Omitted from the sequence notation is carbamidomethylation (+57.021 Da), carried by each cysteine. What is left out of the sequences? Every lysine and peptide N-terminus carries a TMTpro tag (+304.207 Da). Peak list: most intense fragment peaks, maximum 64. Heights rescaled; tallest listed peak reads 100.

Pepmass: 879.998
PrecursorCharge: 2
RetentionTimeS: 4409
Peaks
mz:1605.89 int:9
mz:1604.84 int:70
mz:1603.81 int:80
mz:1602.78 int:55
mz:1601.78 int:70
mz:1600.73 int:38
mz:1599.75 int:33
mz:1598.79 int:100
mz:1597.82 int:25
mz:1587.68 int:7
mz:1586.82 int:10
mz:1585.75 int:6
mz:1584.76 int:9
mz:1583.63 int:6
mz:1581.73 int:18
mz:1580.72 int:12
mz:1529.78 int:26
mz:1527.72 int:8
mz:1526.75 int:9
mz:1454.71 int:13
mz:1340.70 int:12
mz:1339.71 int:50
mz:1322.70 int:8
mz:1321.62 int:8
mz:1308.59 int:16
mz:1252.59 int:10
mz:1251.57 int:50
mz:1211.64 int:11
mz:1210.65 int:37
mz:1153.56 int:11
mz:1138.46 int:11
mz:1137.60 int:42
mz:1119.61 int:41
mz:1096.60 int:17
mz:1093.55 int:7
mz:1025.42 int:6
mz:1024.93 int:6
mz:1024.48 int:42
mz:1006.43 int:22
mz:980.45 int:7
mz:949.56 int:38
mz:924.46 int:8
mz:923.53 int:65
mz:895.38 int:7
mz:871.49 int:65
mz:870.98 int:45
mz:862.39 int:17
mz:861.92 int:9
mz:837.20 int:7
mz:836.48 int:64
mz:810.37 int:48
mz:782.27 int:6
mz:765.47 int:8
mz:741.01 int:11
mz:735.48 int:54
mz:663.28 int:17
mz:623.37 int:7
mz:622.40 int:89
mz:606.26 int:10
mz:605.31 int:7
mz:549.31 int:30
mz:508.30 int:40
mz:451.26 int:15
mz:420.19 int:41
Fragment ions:
y1	451.26
y2	508.30
y3	622.40
y4	735.48
y5	836.48
y6	949.56
y7	1096.60
y8	1153.56
y9	1210.65
y10	1339.71
b1	420.19
b2	549.31
b3	606.26
b4	663.28
b5	810.37
b6	923.53
b7	1024.48
b8	1137.60
b9	1251.57
b10	1308.59
y3-NH3	605.31
y10-H2O	1321.62
y10-NH3	1322.70
b7-H2O	1006.43
b8-H2O	1119.61
a5	782.27
a6	895.38
precursor-H2O++	870.98
y3 isotope	623.37
b6 isotope	924.46
b8 isotope	1138.46
y9 isotope	1211.64
b9 isotope	1252.59
y10 isotope	1340.70
Candidate peptides:
#1 DEGGFLTINGK	99%
Modifications: only the fixed ones
Theoretical neutral mass: 1757.9809 Da
Intensity explained: 57%
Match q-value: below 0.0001
Measured neutral mass: 1757.981 Da

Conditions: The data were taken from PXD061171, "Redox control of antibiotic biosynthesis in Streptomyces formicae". This sample is of Streptomyces formicae origin. Sample details: material: whole-cell biomass; medium: SFM agar; time: 5 days growth. Digestion of the proteins employed trypsin. Mass spectrometer: Orbitrap Eclipse. Fragmentation method: CID. Low-resolution MS/MS; allow 0.5 m/z on fragment masses.